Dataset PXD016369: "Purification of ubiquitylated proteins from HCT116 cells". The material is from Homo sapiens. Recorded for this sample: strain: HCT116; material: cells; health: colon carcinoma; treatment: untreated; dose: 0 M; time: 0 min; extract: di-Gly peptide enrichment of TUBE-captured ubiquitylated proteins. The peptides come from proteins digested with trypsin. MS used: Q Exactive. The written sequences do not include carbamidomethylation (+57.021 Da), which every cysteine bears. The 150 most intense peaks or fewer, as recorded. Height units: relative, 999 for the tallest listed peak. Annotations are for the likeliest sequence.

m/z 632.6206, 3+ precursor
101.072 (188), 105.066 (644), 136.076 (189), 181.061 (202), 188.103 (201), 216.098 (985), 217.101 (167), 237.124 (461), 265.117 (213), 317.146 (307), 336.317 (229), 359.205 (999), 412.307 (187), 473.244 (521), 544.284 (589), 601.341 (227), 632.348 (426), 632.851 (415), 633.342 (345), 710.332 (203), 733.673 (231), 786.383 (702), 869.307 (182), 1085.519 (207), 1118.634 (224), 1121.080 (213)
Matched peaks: y3+ = 359.205, y4+ = 473.244, y4++ = 237.124, y5+ = 544.284, y7+ = 786.383, b2+ = 216.098, b3+ = 317.146, a2+ = 188.103, int TY = 265.117, imm. Q = 101.072, imm. Y = 136.076, b2+ M+1 = 217.101
Call: SQTYESDGK(+114.04)NQANPSR
Est. probability: 90%
Runners-up: none close
Mods: a diglycine remnant of ubiquitin on K9; Chemical formula: C75H118N26O32; Precursor mass error: -0.3 ppm; Bonds covered: 6 of 15; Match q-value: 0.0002; Protein match: Disintegrin and metalloproteinase domain-containing protein 9 (ADAM9, Q13443); Organism: Homo sapiens; Residues whose order the peaks leave open: S1-Q2, Y4-K9, N10-Q11, P14-R16